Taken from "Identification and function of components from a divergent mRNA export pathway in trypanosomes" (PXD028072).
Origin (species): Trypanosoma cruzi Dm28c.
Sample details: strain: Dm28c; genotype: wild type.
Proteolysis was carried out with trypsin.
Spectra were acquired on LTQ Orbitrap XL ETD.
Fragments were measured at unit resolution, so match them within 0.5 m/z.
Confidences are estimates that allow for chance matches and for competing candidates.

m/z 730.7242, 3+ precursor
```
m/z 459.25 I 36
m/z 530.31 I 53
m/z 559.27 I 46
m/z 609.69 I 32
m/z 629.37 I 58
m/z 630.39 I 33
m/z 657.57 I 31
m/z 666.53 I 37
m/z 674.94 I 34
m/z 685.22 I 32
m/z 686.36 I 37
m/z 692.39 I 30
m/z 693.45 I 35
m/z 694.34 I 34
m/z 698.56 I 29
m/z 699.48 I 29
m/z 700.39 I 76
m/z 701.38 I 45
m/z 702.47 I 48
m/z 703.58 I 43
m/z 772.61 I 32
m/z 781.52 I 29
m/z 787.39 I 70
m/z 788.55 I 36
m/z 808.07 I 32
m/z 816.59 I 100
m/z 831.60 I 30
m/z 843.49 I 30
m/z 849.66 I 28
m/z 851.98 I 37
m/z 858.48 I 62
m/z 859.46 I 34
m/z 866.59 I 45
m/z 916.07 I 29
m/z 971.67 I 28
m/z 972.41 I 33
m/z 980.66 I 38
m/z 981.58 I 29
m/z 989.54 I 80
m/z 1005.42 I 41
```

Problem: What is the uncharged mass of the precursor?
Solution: 2189.151 Da, i.e. (m/z − 1.00728) × 3.

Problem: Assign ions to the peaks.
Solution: 459.25 -> y4, 530.31 -> y5 +A, 629.37 -> y6 +V, 700.39 -> y7 +A, 787.39 -> y8 +S, 858.48 -> y9 +A, 1005.42 -> y10 +M[+15.9949], 674.94 -> y13 2+ +NQT, 816.59 -> y16 2+ +PGE, 851.98 -> y17 2+ +A, 916.07 -> y18 2+ +K, 989.54 -> y19 2+ +F, 559.27 -> b5, 702.47 -> b13 2+, 781.52 -> b15 2+ +SA, 866.59 -> b17 2+ +VA, 701.38 -> y7 iso1, 788.55 -> y8 iso1, 859.46 -> y9 iso1

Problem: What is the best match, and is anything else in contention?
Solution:
#1 VIFKAPGENQTM[+15.9949]ASAVAALQK (confidence 0.99)

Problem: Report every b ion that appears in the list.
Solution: b5, b13, b15 and b17.